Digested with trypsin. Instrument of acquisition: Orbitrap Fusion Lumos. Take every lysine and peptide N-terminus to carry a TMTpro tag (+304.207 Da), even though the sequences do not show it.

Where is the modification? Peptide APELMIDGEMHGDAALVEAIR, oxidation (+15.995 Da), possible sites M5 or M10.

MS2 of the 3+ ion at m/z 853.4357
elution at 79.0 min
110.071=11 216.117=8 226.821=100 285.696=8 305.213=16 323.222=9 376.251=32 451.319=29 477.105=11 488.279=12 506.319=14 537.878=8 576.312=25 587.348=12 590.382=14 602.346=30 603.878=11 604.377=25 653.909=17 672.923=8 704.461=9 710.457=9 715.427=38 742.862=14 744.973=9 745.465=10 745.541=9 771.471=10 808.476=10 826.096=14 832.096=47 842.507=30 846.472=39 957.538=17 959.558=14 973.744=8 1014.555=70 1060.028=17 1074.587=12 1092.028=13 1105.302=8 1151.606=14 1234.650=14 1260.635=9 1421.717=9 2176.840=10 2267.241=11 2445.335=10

The modified residue is M10: APELMIDGEM[Oxidation]HGDAALVEAIR. ion(s): y_14^2+ at 742.862, b_5 at 846.472 and b_6 at 959.558 | fits: M10 | does not fit: M5.

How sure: 99%
Annotated peaks:
ion	m/z
y_4	488.279
y_5	587.348
y_7	771.471
y_8	842.507
y_9	957.538
y_10	1014.555
y_11	1151.606
y_11^2+	576.312
y_14^2+	742.862
y_20^2+	1092.028
b_1	376.251
b_3	602.346
b_4	715.427
b_5	846.472
b_6	959.558
b_7	1074.587
b_9	1260.635
y_12-CH4SO	1234.650
y_20-CH4SO^2+	1060.028
parent-CH4SO^3+	832.096
immonium H	110.071
whole tag	305.213